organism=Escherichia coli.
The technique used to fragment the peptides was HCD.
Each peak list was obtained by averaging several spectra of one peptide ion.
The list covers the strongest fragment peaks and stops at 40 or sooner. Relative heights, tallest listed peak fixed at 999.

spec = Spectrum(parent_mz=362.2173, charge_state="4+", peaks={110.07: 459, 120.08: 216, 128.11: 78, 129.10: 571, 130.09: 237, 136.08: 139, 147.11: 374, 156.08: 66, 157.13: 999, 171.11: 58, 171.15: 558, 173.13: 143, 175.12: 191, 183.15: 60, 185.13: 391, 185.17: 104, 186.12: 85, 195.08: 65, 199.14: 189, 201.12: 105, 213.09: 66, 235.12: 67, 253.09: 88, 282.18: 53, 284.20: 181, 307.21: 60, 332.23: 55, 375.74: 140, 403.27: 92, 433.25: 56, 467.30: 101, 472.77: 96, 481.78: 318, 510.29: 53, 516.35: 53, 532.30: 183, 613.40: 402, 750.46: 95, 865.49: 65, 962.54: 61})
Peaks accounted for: 147.11 y1 +K, 332.23 y3 +GK, 403.27 y4 +A, 516.35 y5 +L, 613.40 y6 +P, 307.21 y6++, 750.46 y7 +H, 375.74 y7++, 865.49 y8 +D, 433.25 y8++, 962.54 y9 +P, 481.78 y9++, 532.30 y10++ +T, 185.13 b2 +AI, 284.20 b3 +V, 129.10 y1-H2O, 130.09 y1-NH3, 472.77 y9-H2O++, 157.13 a2, 171.15 int. VV-CO, 173.13 int. VT-CO, 186.12 int. GK, 199.14 int. VV, 201.12 int. VT, 213.09 int. PD, 235.12 int. HP, 253.09 int. DH, 282.18 int. PLA, 467.30 int. PLAGK, 110.07 H immonium
Assignment: AIVVTPDHPLAGKK 99%
Modified residues: none
Formula: C66H112N18O18
Calculated mass: 1444.8402 Da
Bonds covered: 11 of 13
Source protein: HTH-type transcriptional regulator CysB (cysB, P0A9F3)
Order taken from the database: A1-I2, G12-K13